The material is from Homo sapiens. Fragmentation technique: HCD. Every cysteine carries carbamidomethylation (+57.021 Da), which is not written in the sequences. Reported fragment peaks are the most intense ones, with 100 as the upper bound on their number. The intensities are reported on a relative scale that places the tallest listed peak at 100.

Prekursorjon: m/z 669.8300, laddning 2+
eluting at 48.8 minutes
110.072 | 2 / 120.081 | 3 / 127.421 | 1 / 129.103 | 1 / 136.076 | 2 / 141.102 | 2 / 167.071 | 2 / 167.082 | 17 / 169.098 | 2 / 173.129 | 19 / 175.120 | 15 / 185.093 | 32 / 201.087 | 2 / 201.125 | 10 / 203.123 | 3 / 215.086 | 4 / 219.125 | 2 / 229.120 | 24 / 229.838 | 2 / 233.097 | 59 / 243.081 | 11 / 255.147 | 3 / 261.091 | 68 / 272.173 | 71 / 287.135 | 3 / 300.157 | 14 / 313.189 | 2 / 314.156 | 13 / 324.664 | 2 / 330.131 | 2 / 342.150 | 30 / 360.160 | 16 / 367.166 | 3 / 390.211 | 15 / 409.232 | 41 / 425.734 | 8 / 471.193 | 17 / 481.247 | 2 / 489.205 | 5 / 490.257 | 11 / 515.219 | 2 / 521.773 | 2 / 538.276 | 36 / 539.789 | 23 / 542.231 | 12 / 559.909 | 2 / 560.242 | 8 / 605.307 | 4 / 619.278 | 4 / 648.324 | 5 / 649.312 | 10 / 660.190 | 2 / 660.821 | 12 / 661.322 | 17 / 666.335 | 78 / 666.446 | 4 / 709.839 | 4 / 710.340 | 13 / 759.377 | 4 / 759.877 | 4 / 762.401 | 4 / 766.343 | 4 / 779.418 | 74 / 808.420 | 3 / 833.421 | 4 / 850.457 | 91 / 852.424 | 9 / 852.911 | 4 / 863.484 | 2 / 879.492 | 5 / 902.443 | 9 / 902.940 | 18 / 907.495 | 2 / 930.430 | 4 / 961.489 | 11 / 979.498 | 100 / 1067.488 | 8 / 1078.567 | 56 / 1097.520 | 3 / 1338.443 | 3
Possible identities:
1) EMVEALQEHPR: 0.99
Modifications: none
Molecular formula: C56H91N17O19S
Monoisotopic mass: 1337.6398 Da
Precursor error: +4.2 ppm
Cleavages seen: 10 of 10
Protein: LLGL scribble cell polarity complex component 2 (LLGL2, Q6P1M3)
Species: Homo sapiens
Precursor neutral mass: 1337.645 Da
Order taken from the database: none
Ion assignments:
immonium H	110.072
y1	175.120
internal EA	201.087
internal VE-CO	201.125
internal VE	229.120
a2	233.097
b2-H2O	243.081
y2-NH3	255.147
b2	261.091
y2	272.173
internal VEA	300.157
internal ALQ	313.189
y5-H2O++	324.664
b3-H2O	342.150
b3	360.160
y6++	390.211
y3	409.232
y7++	425.734
b4-H2O	471.193
y8-H2O++	481.247
b4	489.205
y8++	490.257
y4	538.276
y9++	539.789
b5-H2O	542.231
b5	560.242
y10++	605.307
y5-H2O	648.324
y5-NH3	649.312
precursor-H2O++	660.821
precursor-NH3++	661.322
y5	666.335
y6	779.418
y7-NH3	833.421
y7	850.457
b8	930.430
y8-H2O	961.489
y8	979.498
b9	1067.488
y9	1078.567